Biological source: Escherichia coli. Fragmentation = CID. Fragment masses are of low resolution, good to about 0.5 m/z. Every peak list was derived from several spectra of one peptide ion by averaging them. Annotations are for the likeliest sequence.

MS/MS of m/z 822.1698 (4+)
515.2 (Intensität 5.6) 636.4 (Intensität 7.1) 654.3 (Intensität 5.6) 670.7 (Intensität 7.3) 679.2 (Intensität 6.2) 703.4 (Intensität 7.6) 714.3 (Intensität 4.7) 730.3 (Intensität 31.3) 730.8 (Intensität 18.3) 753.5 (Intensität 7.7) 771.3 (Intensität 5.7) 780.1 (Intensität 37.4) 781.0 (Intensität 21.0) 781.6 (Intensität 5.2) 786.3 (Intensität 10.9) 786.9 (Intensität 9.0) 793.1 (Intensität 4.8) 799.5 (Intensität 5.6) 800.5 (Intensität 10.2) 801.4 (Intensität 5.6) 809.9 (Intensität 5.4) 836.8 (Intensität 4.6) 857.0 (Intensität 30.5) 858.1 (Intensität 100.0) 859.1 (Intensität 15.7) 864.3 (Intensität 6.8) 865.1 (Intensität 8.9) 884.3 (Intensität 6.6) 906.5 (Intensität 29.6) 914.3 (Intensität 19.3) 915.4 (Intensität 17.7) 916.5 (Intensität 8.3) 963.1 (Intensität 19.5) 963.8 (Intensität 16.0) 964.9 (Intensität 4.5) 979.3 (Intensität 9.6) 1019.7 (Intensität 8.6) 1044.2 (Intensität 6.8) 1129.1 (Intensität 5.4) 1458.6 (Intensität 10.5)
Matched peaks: y_6 = 636.4 | y_11^2 = 515.2 | y_15^2 = 730.3 | y_16^2 +V = 780.1 | y_18^2 +GV = 858.1 | y_20^2 +EI = 979.3 | b_6 = 703.4 | b_13 = 1458.6 | b_14^2 +I = 786.3 | b_16^2 +GV = 864.3 | b_7-17 = 799.5 | y_19^2 or b_17^2 = 914.3
Call: IAQVQYLVDGLEEIGVVCQQAGGHAAFVDAGK (highly likely)
Modifications: none | Chemical formula: C145H229N39O46S | Cleavages seen: 8 of 31 | Protein match: Tryptophanase (tnaA, P0A853) | Protein positions: 335-366